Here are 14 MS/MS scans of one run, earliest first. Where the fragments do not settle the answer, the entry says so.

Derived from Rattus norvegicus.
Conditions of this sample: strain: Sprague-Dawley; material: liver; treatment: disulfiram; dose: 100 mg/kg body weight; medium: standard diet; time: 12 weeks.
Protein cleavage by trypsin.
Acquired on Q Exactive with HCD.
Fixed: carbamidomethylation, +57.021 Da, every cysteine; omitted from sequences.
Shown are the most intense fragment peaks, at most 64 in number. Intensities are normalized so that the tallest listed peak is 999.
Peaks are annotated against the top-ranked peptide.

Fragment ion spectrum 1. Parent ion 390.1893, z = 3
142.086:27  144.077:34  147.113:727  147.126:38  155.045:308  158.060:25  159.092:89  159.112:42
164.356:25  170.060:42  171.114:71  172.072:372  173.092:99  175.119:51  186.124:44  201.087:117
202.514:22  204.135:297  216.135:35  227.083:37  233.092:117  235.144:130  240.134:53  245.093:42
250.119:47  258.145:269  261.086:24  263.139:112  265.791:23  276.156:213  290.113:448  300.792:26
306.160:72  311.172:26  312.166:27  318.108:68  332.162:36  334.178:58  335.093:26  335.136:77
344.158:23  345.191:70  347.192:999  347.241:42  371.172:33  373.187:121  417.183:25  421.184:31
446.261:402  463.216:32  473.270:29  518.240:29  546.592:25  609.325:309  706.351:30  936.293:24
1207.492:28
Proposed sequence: no reliable match

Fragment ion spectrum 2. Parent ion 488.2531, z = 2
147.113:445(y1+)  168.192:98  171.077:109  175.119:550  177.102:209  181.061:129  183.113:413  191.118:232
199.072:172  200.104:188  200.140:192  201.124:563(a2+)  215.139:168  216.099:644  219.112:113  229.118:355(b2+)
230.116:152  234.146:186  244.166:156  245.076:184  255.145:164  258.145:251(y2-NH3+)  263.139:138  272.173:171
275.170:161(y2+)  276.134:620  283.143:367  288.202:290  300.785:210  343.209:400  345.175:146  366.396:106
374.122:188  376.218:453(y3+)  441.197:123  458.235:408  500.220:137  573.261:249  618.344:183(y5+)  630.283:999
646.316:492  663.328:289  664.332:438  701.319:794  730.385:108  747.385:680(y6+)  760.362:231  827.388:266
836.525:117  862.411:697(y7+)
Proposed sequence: LDEEITQK, fairly confident, 90%

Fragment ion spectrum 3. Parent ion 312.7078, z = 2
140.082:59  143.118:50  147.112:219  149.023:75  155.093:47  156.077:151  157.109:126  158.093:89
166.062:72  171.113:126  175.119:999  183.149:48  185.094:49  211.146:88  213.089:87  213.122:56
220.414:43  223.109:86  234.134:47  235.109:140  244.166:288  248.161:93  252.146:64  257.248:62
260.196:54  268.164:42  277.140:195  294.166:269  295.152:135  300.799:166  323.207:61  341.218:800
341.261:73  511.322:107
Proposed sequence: no reliable match

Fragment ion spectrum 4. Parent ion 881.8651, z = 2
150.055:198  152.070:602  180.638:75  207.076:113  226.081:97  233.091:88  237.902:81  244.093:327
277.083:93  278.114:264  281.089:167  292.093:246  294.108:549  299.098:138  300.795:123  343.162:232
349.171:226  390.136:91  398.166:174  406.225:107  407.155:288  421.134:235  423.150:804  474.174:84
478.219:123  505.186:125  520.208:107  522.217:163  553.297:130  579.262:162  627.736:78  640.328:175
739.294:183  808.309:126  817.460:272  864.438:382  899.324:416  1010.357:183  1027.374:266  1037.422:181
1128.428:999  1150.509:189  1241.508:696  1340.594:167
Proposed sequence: no peptide assigned

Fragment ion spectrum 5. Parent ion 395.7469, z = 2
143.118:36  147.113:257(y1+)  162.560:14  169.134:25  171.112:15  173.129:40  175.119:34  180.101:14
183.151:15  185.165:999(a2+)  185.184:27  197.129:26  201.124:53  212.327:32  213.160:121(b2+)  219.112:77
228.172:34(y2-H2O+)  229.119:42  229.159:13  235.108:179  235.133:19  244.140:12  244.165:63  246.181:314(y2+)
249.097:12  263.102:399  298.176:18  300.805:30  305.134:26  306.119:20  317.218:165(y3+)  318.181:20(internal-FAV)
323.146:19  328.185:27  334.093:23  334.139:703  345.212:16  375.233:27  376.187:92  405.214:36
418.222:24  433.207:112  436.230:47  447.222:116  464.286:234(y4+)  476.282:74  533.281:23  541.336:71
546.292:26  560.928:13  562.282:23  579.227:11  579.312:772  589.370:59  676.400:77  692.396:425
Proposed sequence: VINFAVK, leaning, 75%
Another precursor seems to contribute: QHGIPIPVTPK (3+), giving y2+ 244.17, b3+ 323.15, y3+ 345.21, b4+ 436.23, b5+ 533.28, y5+ 541.34

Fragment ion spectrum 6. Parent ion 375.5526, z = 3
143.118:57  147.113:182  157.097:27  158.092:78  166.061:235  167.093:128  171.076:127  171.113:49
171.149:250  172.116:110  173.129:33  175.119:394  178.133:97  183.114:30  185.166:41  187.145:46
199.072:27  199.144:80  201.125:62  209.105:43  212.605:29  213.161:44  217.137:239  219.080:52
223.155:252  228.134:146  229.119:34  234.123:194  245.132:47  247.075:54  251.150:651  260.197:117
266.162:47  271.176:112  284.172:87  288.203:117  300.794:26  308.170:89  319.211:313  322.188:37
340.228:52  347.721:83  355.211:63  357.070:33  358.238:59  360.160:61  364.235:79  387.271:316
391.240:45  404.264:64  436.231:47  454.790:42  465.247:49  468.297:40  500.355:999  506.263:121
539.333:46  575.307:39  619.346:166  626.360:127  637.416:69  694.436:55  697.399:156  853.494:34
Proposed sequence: unidentified
Seems to contain ions of: VVAGVASALAHK (3+), giving y1+ 147.11, b2+ 199.14, y2+ 284.17, y3+ 355.21, y4+ 468.30, y5+ 539.33, y6+ 626.36, y7+ 697.40, y9+ 853.49

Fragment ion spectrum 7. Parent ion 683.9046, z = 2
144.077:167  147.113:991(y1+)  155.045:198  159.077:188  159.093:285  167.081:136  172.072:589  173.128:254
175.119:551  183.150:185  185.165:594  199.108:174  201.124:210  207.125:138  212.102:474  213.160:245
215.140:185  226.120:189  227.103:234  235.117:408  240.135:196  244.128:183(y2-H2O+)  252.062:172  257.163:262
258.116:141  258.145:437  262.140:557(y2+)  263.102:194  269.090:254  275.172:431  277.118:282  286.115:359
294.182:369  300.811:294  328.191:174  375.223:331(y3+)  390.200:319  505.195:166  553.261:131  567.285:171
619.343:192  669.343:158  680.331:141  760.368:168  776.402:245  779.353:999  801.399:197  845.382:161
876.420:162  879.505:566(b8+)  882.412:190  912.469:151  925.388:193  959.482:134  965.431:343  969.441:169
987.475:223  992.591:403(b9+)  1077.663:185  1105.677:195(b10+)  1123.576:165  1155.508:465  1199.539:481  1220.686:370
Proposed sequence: IRDVQGPLILDK, tentative, 55%
Another precursor seems to contribute: NGNPNGQGLPHWPEYDQK (3+), giving b2+ 172.07, y2+ 275.17, b3+ 286.12, y3+ 390.20, y4+ 553.26, y6+ 779.35, y7+ 965.43

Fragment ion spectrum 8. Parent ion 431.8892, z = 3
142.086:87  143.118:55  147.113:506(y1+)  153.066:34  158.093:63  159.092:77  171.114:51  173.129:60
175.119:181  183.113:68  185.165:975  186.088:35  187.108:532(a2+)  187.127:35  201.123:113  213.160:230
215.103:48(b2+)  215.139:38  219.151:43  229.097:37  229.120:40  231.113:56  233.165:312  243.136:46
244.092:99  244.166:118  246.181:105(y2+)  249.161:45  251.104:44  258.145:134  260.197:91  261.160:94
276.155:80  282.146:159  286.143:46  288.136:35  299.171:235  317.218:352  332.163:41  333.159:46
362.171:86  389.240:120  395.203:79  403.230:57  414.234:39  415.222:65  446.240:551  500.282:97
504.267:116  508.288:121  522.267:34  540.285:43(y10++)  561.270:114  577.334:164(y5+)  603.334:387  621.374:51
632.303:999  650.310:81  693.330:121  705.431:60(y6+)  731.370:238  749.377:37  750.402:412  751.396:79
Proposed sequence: DVGDAMKPFSVK, tentative, 50%
Another precursor seems to contribute: IFVDIEK (2+), giving b2+ 261.16, y2+ 276.16, y3+ 389.24, y4+ 504.27, y5+ 603.33, y6+ 750.40

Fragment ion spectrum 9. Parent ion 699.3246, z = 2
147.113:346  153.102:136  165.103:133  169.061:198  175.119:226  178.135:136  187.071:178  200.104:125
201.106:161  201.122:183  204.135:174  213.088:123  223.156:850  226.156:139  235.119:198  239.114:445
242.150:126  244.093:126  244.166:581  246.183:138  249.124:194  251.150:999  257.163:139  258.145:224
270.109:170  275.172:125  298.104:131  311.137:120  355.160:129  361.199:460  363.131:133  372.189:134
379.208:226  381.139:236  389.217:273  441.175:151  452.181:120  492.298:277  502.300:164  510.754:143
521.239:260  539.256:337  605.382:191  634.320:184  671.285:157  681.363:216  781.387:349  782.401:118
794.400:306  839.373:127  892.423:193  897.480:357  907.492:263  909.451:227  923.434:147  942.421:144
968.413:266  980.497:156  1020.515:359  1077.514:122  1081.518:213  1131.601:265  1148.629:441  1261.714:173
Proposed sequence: unidentified
Seems to contain ions of: HLQIIYEINQK (2+), giving y1+ 147.11, b2+ 251.15, y2+ 275.17, b3+ 379.21, y3+ 389.22, y4+ 502.30, y6+ 794.40, b7+ 897.48, y7+ 907.49, y9+ 1148.63, y10+ 1261.71

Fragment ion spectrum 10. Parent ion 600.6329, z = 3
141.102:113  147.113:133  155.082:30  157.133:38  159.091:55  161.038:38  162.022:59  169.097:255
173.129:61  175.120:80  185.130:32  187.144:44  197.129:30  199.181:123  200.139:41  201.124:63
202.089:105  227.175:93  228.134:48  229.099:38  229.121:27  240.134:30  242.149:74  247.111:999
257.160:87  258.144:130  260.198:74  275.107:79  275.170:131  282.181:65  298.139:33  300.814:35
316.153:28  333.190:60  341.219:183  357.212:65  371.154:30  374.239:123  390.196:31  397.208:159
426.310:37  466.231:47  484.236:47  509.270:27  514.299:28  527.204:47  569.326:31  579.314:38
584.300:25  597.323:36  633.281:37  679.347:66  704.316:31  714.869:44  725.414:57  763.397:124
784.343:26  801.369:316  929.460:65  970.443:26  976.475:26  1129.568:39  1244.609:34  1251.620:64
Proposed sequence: none found

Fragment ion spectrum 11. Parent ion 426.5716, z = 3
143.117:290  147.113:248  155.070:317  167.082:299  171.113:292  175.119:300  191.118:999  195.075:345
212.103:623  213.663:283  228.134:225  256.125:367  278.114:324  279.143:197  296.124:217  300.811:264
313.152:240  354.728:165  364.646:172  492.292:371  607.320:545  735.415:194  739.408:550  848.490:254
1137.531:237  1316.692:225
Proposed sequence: no confident match

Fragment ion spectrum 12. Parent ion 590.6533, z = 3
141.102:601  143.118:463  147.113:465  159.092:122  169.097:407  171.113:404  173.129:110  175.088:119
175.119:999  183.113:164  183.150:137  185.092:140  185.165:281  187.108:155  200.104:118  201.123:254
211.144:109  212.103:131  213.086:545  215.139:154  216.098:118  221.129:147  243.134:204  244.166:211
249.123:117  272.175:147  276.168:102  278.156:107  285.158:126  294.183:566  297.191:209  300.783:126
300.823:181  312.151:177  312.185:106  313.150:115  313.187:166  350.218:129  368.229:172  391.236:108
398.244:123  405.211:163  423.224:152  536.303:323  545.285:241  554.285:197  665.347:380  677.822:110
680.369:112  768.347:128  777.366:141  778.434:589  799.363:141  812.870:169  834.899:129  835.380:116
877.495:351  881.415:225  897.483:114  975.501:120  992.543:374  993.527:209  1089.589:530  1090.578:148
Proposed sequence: no reliable match

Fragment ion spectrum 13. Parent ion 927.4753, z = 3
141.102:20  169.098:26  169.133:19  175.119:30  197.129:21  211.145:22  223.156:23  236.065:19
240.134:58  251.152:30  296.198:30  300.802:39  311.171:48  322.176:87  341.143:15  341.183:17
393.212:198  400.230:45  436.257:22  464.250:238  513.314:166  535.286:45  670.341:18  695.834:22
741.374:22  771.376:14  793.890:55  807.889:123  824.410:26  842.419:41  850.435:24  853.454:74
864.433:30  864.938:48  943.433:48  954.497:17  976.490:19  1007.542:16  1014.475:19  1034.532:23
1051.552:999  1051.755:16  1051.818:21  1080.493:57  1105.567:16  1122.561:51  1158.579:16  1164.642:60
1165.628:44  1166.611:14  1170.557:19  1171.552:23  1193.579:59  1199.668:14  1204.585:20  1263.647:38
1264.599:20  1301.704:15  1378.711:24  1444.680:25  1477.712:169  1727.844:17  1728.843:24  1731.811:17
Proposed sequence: no confident match

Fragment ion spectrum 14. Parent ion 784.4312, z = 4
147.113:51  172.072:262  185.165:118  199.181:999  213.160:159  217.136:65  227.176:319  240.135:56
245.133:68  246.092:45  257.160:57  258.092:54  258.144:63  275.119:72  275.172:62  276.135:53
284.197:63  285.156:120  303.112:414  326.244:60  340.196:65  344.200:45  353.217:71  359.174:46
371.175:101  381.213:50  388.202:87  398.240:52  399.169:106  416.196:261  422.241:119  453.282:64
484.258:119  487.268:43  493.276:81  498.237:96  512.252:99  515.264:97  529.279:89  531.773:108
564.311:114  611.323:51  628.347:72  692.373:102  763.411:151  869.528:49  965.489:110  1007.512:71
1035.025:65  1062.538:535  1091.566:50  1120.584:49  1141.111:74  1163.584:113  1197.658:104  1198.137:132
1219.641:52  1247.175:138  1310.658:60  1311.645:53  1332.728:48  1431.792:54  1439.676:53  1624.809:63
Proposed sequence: unassigned